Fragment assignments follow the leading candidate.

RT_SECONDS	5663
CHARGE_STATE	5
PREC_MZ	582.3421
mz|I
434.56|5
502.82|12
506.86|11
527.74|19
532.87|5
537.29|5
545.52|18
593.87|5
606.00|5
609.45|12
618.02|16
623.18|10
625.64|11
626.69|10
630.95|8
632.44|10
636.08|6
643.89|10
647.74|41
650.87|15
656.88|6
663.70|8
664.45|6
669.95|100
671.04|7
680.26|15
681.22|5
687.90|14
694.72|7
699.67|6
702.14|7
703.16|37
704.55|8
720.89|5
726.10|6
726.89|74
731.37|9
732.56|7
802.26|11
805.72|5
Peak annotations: 506.86 = y11^2; 618.02 = y19^3; 632.44 = b5; 650.87 = y20^3; 669.95 = y21^3; 703.16 = y22^3; 726.89 = y23^3; 731.37 = b6; 802.26 = b7; 805.72 = y17^2
Best hit: DMRQTVAVGVIKAVEKVAPGAAKVTKAAV
Assignment confidence: 0.90
Runners-up: none
Calculated monoisotopic mass: 2906.6739 Da
Matched intensity: 50%
Backbone bonds with an ion: 8 of 28
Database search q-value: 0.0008
Measured neutral mass: 2906.674 Da
Cleavage: one end was not made by the enzyme

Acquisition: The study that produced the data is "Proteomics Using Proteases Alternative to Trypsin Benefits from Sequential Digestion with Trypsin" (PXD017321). The sample was taken from Schizosaccharomyces pombe OY26. Cells lysed in RIPA with protease inhibitors, short in-gel run on 4-12% Bis-Tris gel, reduction/alkylation, in-gel digestion (AspN or GluC, 16 h), C18 StageTip desalting; nanoLC C18 110 min gradient, Orbitrap Elite, top-20 CID in ion trap. The sample: strain: oy26; material: whole cell lysate; extract: in-gel digest with AspN. Digestion enzyme: Asp-N. Measured on LTQ Orbitrap Elite (CID). Expect fragment mass errors of up to 0.5 m/z.